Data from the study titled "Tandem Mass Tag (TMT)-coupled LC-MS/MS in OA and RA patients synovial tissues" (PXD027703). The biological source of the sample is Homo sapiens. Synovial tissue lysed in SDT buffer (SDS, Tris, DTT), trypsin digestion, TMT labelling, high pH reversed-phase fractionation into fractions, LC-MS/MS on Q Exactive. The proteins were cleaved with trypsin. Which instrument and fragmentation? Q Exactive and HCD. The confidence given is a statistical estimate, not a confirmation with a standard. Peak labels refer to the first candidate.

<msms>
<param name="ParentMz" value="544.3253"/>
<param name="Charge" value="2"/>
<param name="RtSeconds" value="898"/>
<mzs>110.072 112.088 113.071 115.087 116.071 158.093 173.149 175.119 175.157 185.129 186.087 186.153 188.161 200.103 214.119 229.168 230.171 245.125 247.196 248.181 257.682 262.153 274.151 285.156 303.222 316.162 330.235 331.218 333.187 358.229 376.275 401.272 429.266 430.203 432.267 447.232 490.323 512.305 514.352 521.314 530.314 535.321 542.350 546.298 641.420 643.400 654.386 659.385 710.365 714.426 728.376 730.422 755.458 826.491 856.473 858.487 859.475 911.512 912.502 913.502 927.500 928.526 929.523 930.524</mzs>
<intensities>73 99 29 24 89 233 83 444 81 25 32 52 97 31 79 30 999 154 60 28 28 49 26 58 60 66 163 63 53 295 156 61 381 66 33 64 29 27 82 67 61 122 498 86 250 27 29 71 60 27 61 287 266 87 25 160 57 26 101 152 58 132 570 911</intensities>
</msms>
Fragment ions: y1 (175.119); y2 (262.153); y3 (333.187); y4 (447.232); y5 (546.298); y6 (659.385); y7 (730.422); b1 (358.229); b2 (429.266); b3 (542.350); b4 (641.420); b5 (755.458); b6 (826.491); y1-17 (158.093); y2-17 (245.125); y3-17 (316.162); y4-17 (430.203); a1 (330.235); a2 (401.272); a3 (514.352); parent-18^2+ (535.321); internal-AI (185.129); internal-NA (186.087); internal-VN (214.119); internal-VNA (285.156); imm R-17 (112.088); cleaved tag (230.171)
Ranking:
1. [TMT6plex]-QAIVNASR	near certain
PTMs: a TMT 6/10/11-plex tag on the N-terminus
Calculated mass: 1086.6348 Da
Intensity explained: 58%
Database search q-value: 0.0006
Protein: Copine-3 (CPNE3, O75131)
Position in protein: 439-446
Residues the ladder does not order: none